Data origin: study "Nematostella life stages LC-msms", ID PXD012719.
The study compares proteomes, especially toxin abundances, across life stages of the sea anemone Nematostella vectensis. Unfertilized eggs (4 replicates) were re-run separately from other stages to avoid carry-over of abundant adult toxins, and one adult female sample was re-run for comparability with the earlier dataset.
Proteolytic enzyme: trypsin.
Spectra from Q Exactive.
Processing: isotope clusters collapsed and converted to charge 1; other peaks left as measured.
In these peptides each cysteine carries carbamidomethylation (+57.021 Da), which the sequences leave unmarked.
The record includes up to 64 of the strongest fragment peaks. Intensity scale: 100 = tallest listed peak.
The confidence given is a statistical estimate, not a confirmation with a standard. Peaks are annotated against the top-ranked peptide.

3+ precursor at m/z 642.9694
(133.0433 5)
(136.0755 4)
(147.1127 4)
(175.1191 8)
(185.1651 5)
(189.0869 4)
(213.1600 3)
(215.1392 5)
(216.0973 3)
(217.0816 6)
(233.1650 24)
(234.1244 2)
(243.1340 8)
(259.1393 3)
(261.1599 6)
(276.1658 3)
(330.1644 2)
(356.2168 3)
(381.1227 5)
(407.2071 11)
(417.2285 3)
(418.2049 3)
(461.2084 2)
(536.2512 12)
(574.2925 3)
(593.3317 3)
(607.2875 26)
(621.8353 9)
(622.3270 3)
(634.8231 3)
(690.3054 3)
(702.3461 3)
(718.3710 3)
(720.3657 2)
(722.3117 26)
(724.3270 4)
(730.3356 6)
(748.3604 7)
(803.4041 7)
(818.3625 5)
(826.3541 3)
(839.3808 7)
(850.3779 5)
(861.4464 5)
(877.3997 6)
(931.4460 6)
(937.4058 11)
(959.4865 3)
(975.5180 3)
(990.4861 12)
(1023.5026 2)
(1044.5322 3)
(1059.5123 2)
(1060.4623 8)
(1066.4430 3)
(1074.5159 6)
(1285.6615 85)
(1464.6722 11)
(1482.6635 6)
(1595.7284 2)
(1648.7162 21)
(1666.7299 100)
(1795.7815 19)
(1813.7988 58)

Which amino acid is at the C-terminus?
R, that is, arginine.

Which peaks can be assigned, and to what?
y1 = 175.1191, y2 = 276.1658, y3 = 407.2071, y4 = 536.2512, y5 = 607.2875, y6 = 722.3117, y7 = 850.3779, y8 = 937.4058, y9 = 1066.4430, y12 = 1464.6722, y14 = 1666.7299, y15 = 1813.7988, b2 = 261.1599, b6 = 748.3604, b7 = 861.4464, b8 = 990.4861, y2-NH3 = 259.1393, y12-NH3++ = 724.3270, y14-H2O = 1648.7162, y15-H2O = 1795.7815, b9-H2O = 1059.5123, a2 = 233.1650, a6 = 720.3657, int ES-CO = 189.0869, int EI-CO = 215.1392, int SQ = 216.0973, int ES = 217.0816, int EI = 243.1340, int IES = 330.1644

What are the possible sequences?
IFSDREIESQDAEMTR
How sure: confident, 99%

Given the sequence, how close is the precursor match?
With a calculated m/z of 642.9669, the error comes to +3.9 ppm.

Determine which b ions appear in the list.
b2, b6, b7 and b8.